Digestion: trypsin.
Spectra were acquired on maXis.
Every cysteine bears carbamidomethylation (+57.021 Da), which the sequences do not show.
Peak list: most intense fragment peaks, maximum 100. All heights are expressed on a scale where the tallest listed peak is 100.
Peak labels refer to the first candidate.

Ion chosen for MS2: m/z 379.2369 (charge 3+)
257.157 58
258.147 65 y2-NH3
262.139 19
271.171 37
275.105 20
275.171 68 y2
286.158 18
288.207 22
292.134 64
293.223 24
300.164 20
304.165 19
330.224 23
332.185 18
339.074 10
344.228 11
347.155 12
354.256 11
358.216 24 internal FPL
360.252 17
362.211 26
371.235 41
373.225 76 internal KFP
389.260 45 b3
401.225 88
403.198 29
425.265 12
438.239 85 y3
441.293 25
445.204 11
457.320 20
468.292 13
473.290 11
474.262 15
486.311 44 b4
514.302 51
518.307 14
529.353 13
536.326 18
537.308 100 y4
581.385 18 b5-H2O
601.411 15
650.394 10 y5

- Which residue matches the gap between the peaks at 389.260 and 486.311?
  The difference is 97.051, which corresponds to proline (P), residue mass 97.053.

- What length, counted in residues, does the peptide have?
  9 residues in total.

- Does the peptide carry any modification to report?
  Modifications to report: none.

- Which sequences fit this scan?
  IKFPLVYQK, probability 0.99

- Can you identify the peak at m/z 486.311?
  The peak at m/z 486.311 is the ion b4, which here means the first 4 residues (IKFP), charge 1+.

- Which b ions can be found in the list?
  b3 and b4.

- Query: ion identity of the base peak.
  For m/z 537.308, the assignment is y4: the last 4 residues (VYQK), charge 1+.